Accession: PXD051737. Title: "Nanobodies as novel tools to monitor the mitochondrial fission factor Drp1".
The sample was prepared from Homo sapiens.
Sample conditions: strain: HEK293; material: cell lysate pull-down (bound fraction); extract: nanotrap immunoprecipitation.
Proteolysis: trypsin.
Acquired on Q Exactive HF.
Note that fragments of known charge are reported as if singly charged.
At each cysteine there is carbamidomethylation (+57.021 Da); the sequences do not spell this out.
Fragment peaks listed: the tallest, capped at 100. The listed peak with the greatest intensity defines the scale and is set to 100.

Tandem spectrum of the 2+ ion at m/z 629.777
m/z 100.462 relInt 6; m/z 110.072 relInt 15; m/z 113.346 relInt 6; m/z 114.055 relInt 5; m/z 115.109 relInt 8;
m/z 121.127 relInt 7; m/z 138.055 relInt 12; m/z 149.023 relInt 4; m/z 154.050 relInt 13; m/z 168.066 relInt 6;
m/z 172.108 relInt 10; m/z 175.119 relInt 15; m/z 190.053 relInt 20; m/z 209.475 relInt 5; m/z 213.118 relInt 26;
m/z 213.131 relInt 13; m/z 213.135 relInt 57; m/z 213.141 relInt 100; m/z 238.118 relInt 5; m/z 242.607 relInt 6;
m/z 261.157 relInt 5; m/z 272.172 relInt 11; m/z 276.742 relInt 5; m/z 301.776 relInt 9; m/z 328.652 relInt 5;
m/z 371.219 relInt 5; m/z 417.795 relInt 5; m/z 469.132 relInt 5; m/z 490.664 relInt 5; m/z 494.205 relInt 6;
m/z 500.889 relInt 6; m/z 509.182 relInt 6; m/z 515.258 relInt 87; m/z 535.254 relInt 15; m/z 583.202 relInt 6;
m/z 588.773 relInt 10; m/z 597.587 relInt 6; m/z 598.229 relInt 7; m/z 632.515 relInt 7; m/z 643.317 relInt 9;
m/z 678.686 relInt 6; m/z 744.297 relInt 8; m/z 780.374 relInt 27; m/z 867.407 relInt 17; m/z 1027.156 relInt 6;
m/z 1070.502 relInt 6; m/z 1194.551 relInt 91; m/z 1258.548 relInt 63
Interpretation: [+42.0106]-M[+15.9949]TTSHQPQDR, near certain, 99%
Mods: acetylation on the N-terminus and oxidation on M1; Calculated monoisotopic mass: 1257.5408 Da; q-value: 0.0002; Source protein: Equilibrative nucleoside transporter 1 (SLC29A1, Q99808); Location: 1-10; Species: Homo sapiens; Neutral mass: 1257.539 Da
Assignments: 515.258 y4 | 1258.548 prec | 780.374 y6 | 190.053 b1 | 867.407 y7 | 110.072 imm(H) | 535.254 y9++ | 175.119 y1 | 643.317 y5 | 744.297 b6 | 598.229 b5-H2O